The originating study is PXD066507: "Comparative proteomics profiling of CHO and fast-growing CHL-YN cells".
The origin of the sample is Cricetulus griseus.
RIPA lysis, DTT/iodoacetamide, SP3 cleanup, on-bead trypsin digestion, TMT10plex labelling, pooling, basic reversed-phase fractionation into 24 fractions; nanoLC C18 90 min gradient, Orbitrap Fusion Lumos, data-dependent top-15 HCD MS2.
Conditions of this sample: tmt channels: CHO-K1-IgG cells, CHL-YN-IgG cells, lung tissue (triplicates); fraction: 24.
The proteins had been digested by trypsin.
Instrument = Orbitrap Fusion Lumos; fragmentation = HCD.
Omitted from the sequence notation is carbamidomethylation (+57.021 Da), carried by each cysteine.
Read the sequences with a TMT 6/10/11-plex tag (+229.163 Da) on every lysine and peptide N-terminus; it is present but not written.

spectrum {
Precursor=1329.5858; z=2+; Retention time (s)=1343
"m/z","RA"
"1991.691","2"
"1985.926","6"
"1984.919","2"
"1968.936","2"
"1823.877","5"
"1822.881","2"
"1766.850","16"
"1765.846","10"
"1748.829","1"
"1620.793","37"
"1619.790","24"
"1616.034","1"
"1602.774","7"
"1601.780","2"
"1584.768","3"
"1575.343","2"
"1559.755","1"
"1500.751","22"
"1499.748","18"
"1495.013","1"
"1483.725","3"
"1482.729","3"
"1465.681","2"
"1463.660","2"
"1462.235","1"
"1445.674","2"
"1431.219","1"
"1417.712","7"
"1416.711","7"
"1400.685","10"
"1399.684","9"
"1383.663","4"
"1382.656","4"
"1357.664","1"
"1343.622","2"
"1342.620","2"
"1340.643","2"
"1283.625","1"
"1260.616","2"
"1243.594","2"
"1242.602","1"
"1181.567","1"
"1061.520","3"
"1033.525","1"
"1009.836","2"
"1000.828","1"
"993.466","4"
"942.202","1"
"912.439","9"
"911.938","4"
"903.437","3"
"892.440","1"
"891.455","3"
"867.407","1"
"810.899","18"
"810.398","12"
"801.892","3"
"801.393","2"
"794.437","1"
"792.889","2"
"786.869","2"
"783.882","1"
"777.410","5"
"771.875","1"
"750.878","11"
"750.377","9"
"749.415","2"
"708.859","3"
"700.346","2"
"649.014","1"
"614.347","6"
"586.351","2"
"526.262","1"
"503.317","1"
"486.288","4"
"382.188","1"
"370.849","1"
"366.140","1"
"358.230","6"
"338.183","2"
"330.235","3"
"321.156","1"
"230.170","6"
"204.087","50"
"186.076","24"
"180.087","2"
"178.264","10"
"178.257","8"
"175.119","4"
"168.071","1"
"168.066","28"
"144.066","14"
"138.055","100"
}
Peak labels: [(175.119, "y1+ +R"), (338.183, "y2+ +Y"), (526.262, "y4+ +ST"), (358.230, "b1+ +Q"), (486.288, "b2+ +Q"), (614.347, "b3+ +Q"), (777.410, "b4+ +Y"), (891.455, "b5+ +N"), (1242.602, "b8+ +STY"), (321.156, "y2-NH3+"), (1061.520, "b7-H2O+"), (330.235, "a1+"), (586.351, "a3+"), (749.415, "a4+"), (138.055, "HexNAc fragment"), (144.066, "HexNAc fragment"), (168.066, "HexNAc-2H2O"), (186.076, "HexNAc-H2O"), (204.087, "HexNAc"), (366.140, "HexHexNAc"), (708.859, "Y0++"), (810.398, "Y1++"), (911.938, "Y2++"), (1416.711, "Y0+"), (1619.790, "Y1+"), (1765.846, "Y1+Fuc+"), (1822.881, "Y2+"), (1968.936, "Y2+Fuc+"), (1984.919, "Y3+"), (230.170, "cleaved tag"), (810.899, "Y1++ M+1"), (912.439, "Y2++ M+1"), (1417.712, "Y0+ M+1"), (1620.793, "Y1+ M+1"), (1766.850, "Y1+Fuc+ M+1")]
Shortlist: {"QQQYN(+1241.45)STYR": "probable"}
Precursor mass error: +1.1 ppm; Bonds covered: 7 of 8; Protein: Ig-like domain-containing protein (A0A8C2MFY8); Taxon: Cricetulus griseus; Observed mass: 2657.157 Da; Order not fixed by the main ion series: S6-T7